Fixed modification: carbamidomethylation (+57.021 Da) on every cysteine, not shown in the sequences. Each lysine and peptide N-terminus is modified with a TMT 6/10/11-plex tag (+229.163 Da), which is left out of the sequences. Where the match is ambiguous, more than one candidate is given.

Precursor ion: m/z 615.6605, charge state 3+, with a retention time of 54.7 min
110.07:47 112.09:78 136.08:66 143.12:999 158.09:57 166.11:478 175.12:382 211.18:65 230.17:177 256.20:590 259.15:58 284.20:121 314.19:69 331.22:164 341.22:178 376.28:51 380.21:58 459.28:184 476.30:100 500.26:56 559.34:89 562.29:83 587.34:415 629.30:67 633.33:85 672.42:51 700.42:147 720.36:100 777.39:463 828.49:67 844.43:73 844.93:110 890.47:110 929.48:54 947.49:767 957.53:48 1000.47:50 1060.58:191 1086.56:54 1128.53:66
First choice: TQQIQEELEADRR, probability 0.99
PTMs: only the fixed ones
Elemental formula: C73[13C]4H130N23[15N]O28
Calculated monoisotopic mass: 1843.9591 Da
Precursor mass error: +0.3 ppm
Cleavages seen: 9 of 12
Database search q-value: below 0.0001
Source protein: Trichoplein keratin filament-binding protein (TCHP, Q9BT92)
Taxon: Homo sapiens
Ion assignments: immonium R-NH3 at 112.09; y1-NH3 at 158.09; y2++ at 166.11; y1 at 175.12; intact tag at 230.17; y4++ at 259.15; y2-NH3 at 314.19; b1 at 331.22; y6++ at 380.21; b2 at 459.28; y4-NH3 at 500.26; a3 at 559.34; b3 at 587.34; y5-NH3 at 629.30; a4 at 672.42; b4 at 700.42; b6 at 957.53; y8-NH3 at 1000.47; b7 at 1086.56; y9-NH3 at 1128.53

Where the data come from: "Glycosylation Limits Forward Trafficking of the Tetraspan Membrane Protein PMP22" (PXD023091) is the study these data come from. Sampled organism(s): Homo sapiens. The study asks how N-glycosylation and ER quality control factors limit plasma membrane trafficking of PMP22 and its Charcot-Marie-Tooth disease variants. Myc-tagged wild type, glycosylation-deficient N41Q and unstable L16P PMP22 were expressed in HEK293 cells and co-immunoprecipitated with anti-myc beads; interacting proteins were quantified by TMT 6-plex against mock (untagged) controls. Recorded for this sample: strain: HEK293; material: cell lysate; treatment: anti-myc co-immunoprecipitation (PMP22 bait); extract: anti-myc immunoprecipitate; method: TMT 6-plex, MudPIT LC-MS/MS. Enzyme used for proteolysis: trypsin. Fragmented using HCD.